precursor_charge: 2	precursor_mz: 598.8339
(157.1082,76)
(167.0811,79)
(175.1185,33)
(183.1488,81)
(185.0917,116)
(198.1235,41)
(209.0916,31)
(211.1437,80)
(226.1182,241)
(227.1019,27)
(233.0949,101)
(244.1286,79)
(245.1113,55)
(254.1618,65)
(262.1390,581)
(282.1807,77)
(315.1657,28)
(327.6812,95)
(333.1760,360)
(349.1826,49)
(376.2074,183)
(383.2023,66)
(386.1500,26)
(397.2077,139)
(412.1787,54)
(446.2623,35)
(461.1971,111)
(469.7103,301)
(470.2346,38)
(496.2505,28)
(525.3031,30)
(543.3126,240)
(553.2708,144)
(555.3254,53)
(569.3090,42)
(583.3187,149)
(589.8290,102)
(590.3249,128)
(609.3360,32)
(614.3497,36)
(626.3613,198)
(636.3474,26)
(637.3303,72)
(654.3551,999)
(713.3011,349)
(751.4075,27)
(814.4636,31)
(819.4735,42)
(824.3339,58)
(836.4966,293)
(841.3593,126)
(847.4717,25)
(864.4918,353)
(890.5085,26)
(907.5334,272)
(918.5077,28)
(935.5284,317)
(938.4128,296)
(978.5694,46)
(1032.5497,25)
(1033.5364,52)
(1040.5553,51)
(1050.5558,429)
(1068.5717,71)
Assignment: RPESLAPLADK - confident, 99%
Elemental formula: C52H89N15O17
Calculated mass: 1195.6561 Da
Error: -2.4 ppm
Explained intensity: 71%
Cleavages seen: 10 of 10
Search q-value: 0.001
Protein match: Probable periplasmic serine endoprotease DegP-like (SPO1333, Q5LTS9)
Organism: Ruegeria pomeroyi
Measured neutral mass: 1195.653 Da
Explained peaks:
- 262.1390: y2
- 333.1760: y3
- 446.2623: y4
- 543.3126: y5
- 614.3497: y6
- 814.4636: y8
- 1040.5553: y10
- 254.1618: b2
- 383.2023: b3
- 470.2346: b4
- 583.3187: b5
- 654.3551: b6
- 327.6812: b6 2+
- 751.4075: b7
- 376.2074: b7 2+
- 864.4918: b8
- 935.5284: b9
- 1050.5558: b10
- 244.1286: y2-H2O
- 245.1113: y2-NH3
- 315.1657: y3-H2O
- 525.3031: y5-H2O
- 636.3474: b6-H2O
- 637.3303: b6-NH3
- 847.4717: b8-NH3
- 918.5077: b9-NH3
- 1032.5497: b10-H2O
- 1033.5364: b10-NH3
- 555.3254: a5
- 626.3613: a6
- 836.4966: a8
- 907.5334: a9
- 589.8290: precursor-H2O 2+
- 590.3249: precursor-NH3 2+
- 183.1488: int. PL-CO
- 209.0916: int. PE-H2O
- 211.1437: int. PL
- 227.1019: int. PE
- 282.1807: int. LAP
- 397.2077: int. PLAD

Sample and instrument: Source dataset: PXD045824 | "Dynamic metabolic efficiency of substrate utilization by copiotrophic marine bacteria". The study's record names Alteromonas macleodii and Ruegeria pomeroyi DSS-3. Experimental condition: strain: DSS-3; material: cells; medium: acetate. Enzymatic digestion was performed using trypsin. Measurements were performed with Orbitrap Fusion as the instrument.